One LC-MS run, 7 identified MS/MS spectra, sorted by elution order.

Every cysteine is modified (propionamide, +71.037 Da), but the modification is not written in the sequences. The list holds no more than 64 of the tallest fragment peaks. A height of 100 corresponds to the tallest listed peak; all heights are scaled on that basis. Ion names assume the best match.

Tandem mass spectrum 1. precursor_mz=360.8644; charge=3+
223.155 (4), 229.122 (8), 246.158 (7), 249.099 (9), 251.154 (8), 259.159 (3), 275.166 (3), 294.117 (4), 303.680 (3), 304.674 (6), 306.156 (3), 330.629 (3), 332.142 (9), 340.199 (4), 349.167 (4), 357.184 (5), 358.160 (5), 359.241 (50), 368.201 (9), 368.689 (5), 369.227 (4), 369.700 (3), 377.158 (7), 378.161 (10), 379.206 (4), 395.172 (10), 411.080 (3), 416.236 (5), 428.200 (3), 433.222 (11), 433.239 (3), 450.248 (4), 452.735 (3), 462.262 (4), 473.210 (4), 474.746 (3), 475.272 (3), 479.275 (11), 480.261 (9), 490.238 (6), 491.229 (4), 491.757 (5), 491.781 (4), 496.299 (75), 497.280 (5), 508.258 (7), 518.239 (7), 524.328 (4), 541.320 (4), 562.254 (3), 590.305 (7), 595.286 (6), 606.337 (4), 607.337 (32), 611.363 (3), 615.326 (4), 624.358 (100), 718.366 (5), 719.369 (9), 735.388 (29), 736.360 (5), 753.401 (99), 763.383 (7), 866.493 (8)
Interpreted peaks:
* 246.158 = y2
* 359.241 = y3
* 496.299 = y4
* 624.358 = y5
* 753.401 = y6
* 866.493 = y7
* 479.275 = y4-NH3
* 607.337 = y5-NH3
* 735.388 = y6-H2O
* 368.201 = y6-H2O++
* 368.689 = y6-NH3++
* 358.160 = int(DLE)
* 450.248 = int(QHLA)
Putative peptide: VDLEQHLAR
Estimated confidence: 99%
Matched intensity: 62%
Observed mass: 1079.571 Da

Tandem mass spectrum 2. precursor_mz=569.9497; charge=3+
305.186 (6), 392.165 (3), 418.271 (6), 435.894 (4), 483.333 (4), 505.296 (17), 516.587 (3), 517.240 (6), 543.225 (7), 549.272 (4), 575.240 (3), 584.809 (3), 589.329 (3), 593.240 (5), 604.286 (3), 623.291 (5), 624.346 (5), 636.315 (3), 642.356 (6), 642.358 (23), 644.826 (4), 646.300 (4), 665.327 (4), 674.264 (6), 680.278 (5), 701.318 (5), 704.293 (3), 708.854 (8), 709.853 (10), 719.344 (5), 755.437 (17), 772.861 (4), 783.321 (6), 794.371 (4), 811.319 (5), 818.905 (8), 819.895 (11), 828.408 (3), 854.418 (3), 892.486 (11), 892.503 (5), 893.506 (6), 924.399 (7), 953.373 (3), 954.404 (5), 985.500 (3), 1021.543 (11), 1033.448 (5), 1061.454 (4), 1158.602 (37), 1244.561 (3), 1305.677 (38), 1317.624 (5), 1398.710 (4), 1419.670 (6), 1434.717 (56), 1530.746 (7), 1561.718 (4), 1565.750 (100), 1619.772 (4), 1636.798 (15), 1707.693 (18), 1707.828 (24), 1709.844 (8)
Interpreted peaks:
* 305.186 = y3
* 418.271 = y4
* 505.296 = y5
* 642.358 = y6
* 755.437 = y7
* 892.503 = y8
* 1021.543 = y9
* 1158.602 = y10
* 1305.677 = y11
* 1434.717 = y12
* 1565.750 = y13
* 1636.798 = y14
* 818.905 = y14++
* 1561.718 = b14
* 624.346 = y6-H2O
* 644.826 = y11-NH3++
* 708.854 = y12-H2O++
* 1619.772 = y14-NH3
* 854.418 = precursor++
* 1707.828 = precursor
Putative peptide: AAMEFHEHLHSIGTK
Estimated confidence: 99%
Matched intensity: 63%
Observed mass: 1706.827 Da

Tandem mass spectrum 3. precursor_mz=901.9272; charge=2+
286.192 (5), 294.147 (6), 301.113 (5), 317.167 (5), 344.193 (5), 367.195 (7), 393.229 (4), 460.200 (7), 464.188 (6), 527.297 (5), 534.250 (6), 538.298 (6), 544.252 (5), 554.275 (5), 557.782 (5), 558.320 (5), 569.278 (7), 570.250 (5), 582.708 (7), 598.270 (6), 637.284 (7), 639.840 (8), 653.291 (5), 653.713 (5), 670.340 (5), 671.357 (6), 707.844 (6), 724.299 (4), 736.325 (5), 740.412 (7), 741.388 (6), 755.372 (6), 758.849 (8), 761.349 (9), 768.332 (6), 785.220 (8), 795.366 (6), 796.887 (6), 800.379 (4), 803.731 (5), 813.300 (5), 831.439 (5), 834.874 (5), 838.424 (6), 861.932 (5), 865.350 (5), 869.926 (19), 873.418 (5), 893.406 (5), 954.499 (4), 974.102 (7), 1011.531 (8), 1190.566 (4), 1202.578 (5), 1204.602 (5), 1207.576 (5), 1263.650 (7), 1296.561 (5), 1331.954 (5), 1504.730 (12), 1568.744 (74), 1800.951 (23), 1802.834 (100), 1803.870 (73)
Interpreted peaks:
* 294.147 = y2
* 707.844 = y12++
* 1568.744 = y14
* 873.418 = b8
* 869.926 = precursor-CH4SO++
* 893.406 = precursor-NH3++
* 1802.834 = precursor
Putative peptide: FSPGAHYLLTGSYDM[Oxidation]K
Estimated confidence: 90%
Matched intensity: 34%
Observed mass: 1801.840 Da

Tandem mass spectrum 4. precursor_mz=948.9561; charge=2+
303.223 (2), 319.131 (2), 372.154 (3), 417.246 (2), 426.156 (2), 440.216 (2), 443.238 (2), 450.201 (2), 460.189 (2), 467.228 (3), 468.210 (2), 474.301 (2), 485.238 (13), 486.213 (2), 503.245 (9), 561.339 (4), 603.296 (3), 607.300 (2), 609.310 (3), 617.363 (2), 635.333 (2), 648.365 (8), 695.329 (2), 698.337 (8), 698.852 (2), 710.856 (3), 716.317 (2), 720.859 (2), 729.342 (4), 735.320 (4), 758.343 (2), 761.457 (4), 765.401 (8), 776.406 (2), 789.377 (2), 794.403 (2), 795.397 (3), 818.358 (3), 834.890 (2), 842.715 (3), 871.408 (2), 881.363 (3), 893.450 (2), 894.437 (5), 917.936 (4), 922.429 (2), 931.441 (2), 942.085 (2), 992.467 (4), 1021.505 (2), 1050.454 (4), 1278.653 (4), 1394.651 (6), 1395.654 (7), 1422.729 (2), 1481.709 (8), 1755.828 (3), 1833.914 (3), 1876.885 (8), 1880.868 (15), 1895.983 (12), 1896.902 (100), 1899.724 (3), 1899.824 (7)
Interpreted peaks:
* 417.246 = y3
* 617.363 = y5
* 893.450 = y7
* 1021.505 = y8
* 1394.651 = y11
* 1481.709 = y12
* 503.245 = b5
* 729.342 = b7
* 485.238 = b5-H2O
* 486.213 = b5-NH3
* 1896.902 = precursor
* 1395.654 = y11 13C
Putative peptide: LSNTSPEFQEM[Oxidation]SLLER
Estimated confidence: 90%
Matched intensity: 46%
Observed mass: 1895.898 Da

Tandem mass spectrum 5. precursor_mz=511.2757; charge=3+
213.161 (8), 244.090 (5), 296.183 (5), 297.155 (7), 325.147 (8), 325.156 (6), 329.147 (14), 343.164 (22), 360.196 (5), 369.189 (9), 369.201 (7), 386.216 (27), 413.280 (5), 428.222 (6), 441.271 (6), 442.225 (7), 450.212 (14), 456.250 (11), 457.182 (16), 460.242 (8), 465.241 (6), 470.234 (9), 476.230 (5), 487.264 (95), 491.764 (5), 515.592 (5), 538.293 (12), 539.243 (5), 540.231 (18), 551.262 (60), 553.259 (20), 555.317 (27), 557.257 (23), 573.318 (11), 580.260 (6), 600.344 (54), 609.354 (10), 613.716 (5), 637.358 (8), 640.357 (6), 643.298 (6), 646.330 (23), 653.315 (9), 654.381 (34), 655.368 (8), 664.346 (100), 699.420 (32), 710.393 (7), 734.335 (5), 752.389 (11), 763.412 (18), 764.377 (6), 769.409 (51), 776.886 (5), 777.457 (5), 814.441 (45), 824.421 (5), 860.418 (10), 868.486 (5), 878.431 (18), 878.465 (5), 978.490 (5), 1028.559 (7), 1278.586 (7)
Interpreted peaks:
* 450.212 = y3
* 551.262 = y4
* 664.346 = y5
* 763.412 = y6
* 878.431 = y7
* 213.161 = b2
* 441.271 = b4
* 555.317 = b5
* 654.381 = b6
* 769.409 = b7
* 868.486 = b8
* 386.216 = y3-CH4SO
* 487.264 = y4-CH4SO
* 600.344 = y5-CH4SO
* 646.330 = y5-H2O
* 699.420 = y6-CH4SO
* 814.441 = y7-CH4SO
* 538.293 = b5-NH3
* 637.358 = b6-NH3
* 752.389 = b7-NH3
* 329.147 = int(NVD)
* 343.164 = int(VEN)
Putative peptide: LVVENVDVLTQM[Oxidation]R
Estimated confidence: 99%
Matched intensity: 68%
Observed mass: 1530.805 Da

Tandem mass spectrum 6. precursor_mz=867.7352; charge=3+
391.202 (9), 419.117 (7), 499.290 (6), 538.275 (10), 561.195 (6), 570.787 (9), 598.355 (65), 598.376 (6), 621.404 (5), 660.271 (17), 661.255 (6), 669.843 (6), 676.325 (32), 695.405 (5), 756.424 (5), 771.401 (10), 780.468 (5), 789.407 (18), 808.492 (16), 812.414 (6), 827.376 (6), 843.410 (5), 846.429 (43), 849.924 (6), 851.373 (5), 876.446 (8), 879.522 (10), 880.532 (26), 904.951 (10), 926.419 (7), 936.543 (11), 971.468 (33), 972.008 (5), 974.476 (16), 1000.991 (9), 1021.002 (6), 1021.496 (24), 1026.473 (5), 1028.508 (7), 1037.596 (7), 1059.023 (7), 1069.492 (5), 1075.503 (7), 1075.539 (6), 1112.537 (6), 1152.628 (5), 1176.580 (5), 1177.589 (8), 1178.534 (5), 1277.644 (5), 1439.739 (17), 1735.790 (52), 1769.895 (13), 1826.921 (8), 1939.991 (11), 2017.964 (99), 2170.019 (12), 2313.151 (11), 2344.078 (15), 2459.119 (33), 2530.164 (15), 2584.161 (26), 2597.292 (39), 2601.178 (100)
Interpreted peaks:
* 971.468 = y16++
* 1021.002 = y17++
* 2170.019 = y18
* 2344.078 = y19
* 2459.119 = y20
* 2530.164 = y21
* 561.195 = b5
* 660.271 = b6
* 2601.178 = precursor
Putative peptide: AADCEVEQWDSDEPIPAKELER
Estimated confidence: 90%
Matched intensity: 23%
Observed mass: 2600.184 Da

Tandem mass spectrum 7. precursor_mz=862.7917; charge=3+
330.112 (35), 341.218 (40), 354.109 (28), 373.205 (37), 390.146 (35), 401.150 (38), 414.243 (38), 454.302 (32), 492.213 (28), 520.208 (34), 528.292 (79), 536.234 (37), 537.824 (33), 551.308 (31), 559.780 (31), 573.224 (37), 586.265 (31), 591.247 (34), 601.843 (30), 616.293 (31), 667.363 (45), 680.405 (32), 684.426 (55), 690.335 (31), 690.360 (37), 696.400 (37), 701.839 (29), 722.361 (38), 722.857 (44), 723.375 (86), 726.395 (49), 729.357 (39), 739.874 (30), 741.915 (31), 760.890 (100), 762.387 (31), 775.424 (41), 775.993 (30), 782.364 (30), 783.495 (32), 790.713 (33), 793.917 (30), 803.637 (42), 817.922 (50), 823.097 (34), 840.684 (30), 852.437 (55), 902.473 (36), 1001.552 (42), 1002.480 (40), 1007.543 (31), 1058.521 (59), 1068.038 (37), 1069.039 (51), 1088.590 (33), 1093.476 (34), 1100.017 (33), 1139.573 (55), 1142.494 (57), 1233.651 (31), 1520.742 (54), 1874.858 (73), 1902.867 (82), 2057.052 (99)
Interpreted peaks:
* 1001.552 = y9
* 1088.590 = y10
* 1520.742 = y14
* 760.890 = y14++
* 341.218 = b3
* 454.302 = b4
* 680.405 = b6
* 1058.521 = y19-NH3++
* 1233.651 = b11-NH3
Putative peptide: VQILPECVLPSTM[Oxidation]SAVQLESLNK
Estimated confidence: 90%
Matched intensity: 16%
Observed mass: 2585.353 Da

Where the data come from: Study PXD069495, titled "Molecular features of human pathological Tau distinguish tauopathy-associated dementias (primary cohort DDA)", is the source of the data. The sample derives from Homo sapiens. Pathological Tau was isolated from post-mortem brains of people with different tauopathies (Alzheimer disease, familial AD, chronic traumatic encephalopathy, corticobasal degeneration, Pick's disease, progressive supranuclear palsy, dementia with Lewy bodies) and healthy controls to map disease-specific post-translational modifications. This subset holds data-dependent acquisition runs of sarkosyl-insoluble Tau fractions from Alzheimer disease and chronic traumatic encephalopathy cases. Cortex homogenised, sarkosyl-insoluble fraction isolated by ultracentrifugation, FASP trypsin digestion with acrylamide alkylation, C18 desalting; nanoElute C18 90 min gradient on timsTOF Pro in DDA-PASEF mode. Sample details: material: cerebral cortex; clinical group: chronic traumatic encephalopathy; extract: sarkosyl-insoluble fraction. Proteins were subjected to digestion with trypsin. Mass spectrometer: timsTOF Pro.